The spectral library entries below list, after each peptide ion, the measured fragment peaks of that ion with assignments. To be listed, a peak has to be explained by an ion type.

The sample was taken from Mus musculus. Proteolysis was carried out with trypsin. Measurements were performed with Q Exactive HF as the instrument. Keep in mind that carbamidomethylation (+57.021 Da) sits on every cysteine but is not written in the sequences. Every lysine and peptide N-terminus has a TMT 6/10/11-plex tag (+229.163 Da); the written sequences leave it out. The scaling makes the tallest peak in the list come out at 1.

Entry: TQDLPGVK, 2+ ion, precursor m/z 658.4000
101.072  0.05 immonium Q
155.082  0.04 int(PG)
230.171  1.00 cleaved tag
244.093  0.04 int(QD)
303.223  0.06 a1+
331.218  0.12 b1+
376.276  0.43 y1+
431.283  0.03 a2+
459.276  0.08 b2+
475.345  0.08 y2+
532.367  0.09 y3+
556.295  0.03 b3-H2O+
574.305  0.84 b3+
629.420  0.51 y4+
687.389  0.17 b4+
742.504  0.13 y5+
784.443  0.03 b5+
841.464  0.06 b6+
857.533  0.03 y6+
912.537  0.03 a7+
940.537  0.03 b7+
Match confidence: 0.90

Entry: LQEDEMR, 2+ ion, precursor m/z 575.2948
101.072  0.15 immonium Q
102.056  0.10 immonium E
104.053  0.14 immonium M
112.087  0.13 immonium R-NH3
158.093  0.31 y1-NH3+
175.119  0.69 y1+
227.067  0.04 int(ED-H2O)
230.114  0.06 int(QE-CO)
230.170  1.00 cleaved tag
245.077  0.08 int(ED)
258.109  0.09 int(QE)
289.133  0.10 y2-NH3+
306.160  0.42 y2+
315.259  0.15 a1+
343.255  0.22 b1+
417.192  0.04 y3-H2O+
435.202  0.24 y3+
471.314  0.16 b2+
533.203  0.04 y4-NH3+
550.231  0.06 y4+
572.362  0.05 a3+
600.357  0.11 b3+
715.384  0.45 b4+
807.331  0.05 y6+
816.431  0.09 a5+
844.425  0.12 b5+
Match confidence: 0.99